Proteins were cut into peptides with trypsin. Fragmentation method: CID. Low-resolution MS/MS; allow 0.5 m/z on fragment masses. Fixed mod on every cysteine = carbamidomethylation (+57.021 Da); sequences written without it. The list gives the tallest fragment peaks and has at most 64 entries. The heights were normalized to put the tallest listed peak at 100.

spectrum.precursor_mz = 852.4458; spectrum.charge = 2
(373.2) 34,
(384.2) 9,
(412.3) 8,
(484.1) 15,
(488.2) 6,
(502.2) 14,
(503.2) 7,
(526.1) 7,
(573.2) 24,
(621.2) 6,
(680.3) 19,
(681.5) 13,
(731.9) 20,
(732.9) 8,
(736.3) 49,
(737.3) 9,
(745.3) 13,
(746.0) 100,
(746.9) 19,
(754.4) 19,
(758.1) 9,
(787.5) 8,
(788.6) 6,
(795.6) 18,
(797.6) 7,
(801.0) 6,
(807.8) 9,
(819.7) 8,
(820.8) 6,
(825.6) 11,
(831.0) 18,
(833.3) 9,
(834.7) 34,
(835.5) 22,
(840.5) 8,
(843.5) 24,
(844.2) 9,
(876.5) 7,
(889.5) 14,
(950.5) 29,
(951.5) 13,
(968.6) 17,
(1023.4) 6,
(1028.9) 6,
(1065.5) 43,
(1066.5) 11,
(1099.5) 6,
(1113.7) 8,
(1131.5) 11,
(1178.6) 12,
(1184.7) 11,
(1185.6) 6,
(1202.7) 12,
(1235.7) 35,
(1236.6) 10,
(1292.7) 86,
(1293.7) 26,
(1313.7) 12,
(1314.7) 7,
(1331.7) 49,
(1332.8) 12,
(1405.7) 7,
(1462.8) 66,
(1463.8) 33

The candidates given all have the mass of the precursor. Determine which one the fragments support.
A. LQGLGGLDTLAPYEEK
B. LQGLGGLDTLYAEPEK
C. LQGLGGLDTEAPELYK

Option B. b and y ions that find a matching peak: 14 for A, 20 for B and 12 for C.

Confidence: 99%
Fragment annotation:
  373.2 y3
  384.2 a4
  412.3 b4
  502.2 y4
  573.2 y5
  731.9 y14^2
  736.3 y6
  737.3 y6+i
  754.4 b8
  843.5 parent-18^2
  950.5 y8
  968.6 b10
  1065.5 y9
  1066.5 y9+i
  1113.7 b11-18
  1131.5 b11
  1178.6 y10
  1184.7 b12-18
  1202.7 b12
  1235.7 y11
  1236.6 y11+i
  1292.7 y12
  1293.7 y12+i
  1313.7 b13-18
  1331.7 b13
  1332.8 b13+i
  1405.7 y13
  1462.8 y14
  1463.8 y14+i